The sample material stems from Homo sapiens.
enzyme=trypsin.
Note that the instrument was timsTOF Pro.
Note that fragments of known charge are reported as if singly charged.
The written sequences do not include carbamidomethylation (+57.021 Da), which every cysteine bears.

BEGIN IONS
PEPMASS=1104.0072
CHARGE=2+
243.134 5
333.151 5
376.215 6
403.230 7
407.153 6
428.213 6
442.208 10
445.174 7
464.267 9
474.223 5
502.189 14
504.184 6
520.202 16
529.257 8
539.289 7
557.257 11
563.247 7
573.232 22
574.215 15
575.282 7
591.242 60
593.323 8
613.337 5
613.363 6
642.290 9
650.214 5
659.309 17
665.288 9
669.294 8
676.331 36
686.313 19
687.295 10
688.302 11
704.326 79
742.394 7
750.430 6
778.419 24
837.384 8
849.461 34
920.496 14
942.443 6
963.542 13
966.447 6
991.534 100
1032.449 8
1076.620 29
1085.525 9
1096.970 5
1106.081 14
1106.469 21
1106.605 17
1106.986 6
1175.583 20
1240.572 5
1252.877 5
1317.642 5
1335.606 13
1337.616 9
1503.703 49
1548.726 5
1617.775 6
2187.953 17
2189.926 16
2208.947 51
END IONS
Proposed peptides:
1. EEFNALPACPIQATCEAASK, 90%
Chemical formula: C93H147N25O33S2
Mass error: -1.6 ppm
Cleavages seen: 8 of 19
Source protein: Receptor-type tyrosine-protein phosphatase alpha (PTPRA, P18433)
Location: 243-262
Order not fixed by the main ion series: E1-N4, P7-A8, P10-Q12, A13-T14, C15-E16, A17-K20
Annotated peaks:
y4 376.22
y6 665.29
y8 837.38
y11 1175.58
y12 1335.61
y14 1503.70
b4 520.20
b5 591.24
b6 704.33
b9 1032.45
y12-H2O 2+ 659.31
y18-NH3 2+ 966.45
b4-H2O 502.19
b5-H2O 573.23
b5-NH3 574.22
b6-H2O 686.31
b6-NH3 687.30
a5 563.25
a6 676.33